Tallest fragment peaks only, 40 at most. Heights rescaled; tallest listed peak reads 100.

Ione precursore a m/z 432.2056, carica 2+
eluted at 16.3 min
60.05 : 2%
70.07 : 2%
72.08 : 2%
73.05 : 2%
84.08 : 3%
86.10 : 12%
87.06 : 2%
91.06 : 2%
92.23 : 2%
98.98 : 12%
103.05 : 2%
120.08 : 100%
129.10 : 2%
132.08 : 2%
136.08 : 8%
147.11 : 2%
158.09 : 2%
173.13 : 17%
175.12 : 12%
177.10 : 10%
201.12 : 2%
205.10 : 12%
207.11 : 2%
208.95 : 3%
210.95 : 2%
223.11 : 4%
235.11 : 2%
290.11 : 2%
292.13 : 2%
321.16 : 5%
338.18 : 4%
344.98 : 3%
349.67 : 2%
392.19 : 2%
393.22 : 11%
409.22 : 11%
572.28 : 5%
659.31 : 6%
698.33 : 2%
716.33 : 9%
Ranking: {"FGSYAYR": "99%"}
Molecular formula: C41H54N10O11
Calculated mass: 862.3974 Da
Mass error: -0.8 ppm
Stretches of unproven order: none
Fragment assignments: 120.08 imm. F, 175.12 y1, 205.10 b2, 409.22 y3, 177.10 a2, 716.33 y6, 136.08 imm. Y, 659.31 y5, 572.28 y4, 321.16 y2-NH3, 338.18 y2, 60.05 imm. S, 207.11 int. YA-CO, 158.09 y1-NH3, 349.67 y6-H2O 2+, 292.13 b3, 392.19 y3-NH3, 698.33 y6-H2O, 235.11 int. YA

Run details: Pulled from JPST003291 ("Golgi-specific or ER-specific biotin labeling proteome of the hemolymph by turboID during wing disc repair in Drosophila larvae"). The sample comes from Drosophila melanogaster. Experimental condition: material: larval hemolymph; genotype: fat body Mgat2-V5-TurboID (Golgi-targeted); treatment: wing disc ablation. Proteins were subjected to digestion with trypsin. Note that the data were acquired on Q Exactive with HCD fragmentation.